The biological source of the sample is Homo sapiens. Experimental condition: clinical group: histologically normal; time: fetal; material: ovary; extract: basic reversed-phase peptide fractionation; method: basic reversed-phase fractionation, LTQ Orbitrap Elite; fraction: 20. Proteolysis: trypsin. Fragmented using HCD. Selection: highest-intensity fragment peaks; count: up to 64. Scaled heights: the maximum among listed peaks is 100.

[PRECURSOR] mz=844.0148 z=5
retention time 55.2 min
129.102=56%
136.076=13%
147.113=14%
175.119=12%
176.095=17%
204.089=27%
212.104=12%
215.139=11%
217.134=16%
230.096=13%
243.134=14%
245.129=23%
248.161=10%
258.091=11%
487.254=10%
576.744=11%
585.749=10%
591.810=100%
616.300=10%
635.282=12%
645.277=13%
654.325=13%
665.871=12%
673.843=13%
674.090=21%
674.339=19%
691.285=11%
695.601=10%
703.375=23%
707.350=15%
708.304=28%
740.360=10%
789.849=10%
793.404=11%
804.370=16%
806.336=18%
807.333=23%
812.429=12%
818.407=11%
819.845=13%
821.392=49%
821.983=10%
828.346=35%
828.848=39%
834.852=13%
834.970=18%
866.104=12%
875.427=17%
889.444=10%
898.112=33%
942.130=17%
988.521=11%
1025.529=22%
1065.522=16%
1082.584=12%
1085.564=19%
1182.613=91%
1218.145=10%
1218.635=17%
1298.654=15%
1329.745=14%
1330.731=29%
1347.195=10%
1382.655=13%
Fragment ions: 591.810 y12++ | 1182.613 y12+ | 821.392 b8+ | 898.112 y26+++ | 708.304 b7+ | 703.375 y7+ | 245.129 y2-NH3+ | 1025.529 y20++ | 1085.564 y11+ | 875.427 y9+ | 804.370 b8-NH3+ | 1065.522 b10+ | 243.134 int(LE) | 654.325 b12++ | 230.096 int(PC(+57.02)-CO) | 175.119 y1+ | 812.429 y24+++ | 212.104 b2+ | 691.285 b7-NH3+ | 818.407 y8+ | 988.521 y10+ | 215.139 int(LE-CO) | 793.404 y23+++ | 258.091 int(PC(+57.02)) | 1218.145 y24++ | 616.300 int(PFLEE) | 487.254 int(PFLE)
Putative peptide: NPGSTNHIPFLEESPC(+57.02)GSQISSEHSVIKPPLGDSPGSLSR with an M+1 precursor, strong
Modifications: carbamidomethylation on C16
Bonds covered: 16 of 39
Neutral mass: 4215.038 Da (M+1 peak)
Order not shown by the fragments: N1-P2, G3-H7, P9-F10, L11-E12, E13-S14, P15-C16, S18-I20, S21-K28, S34-S39